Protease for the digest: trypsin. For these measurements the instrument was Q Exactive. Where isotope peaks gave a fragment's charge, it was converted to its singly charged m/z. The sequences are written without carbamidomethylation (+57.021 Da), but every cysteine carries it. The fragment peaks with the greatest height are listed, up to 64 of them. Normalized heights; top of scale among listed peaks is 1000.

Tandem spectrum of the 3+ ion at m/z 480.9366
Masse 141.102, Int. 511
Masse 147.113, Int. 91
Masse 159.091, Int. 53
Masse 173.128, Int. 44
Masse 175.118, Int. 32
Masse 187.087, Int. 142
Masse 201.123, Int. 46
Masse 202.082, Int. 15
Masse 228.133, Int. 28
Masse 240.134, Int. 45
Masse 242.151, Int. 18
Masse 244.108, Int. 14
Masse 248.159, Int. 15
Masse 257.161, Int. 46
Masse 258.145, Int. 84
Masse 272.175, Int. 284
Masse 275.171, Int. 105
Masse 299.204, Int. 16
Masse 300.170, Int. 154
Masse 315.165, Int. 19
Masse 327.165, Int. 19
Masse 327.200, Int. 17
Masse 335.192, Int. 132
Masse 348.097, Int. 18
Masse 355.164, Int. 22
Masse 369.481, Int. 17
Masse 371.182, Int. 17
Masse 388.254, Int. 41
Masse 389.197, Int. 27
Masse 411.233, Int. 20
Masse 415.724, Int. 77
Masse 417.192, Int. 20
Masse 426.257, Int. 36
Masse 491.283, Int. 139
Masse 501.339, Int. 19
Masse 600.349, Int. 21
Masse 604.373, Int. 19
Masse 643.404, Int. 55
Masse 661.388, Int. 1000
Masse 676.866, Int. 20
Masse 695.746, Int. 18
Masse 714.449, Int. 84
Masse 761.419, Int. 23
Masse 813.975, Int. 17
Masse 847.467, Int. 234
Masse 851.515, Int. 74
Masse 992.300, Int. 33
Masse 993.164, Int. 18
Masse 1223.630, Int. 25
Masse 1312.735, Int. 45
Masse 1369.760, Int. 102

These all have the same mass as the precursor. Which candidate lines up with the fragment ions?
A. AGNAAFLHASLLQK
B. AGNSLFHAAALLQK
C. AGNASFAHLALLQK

B, that is, AGNSLFHAAALLQK. Matched fragment ions of the b and y series: 6 for A, 9 for B and 6 for C.

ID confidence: 0.99
Fragment assignments:
- 147.11: y1
- 257.16: y2-H2O
- 258.15: y2-NH3
- 275.17: y2
- 315.17: int(NSL)
- 327.20: int(AAAL)
- 388.25: y3
- 426.26: y8++
- 491.28: y9-NH3++
- 501.34: y4
- 676.87: y13-NH3++
- 714.45: y7
- 851.52: y8
- 1312.74: y12
- 1369.76: y13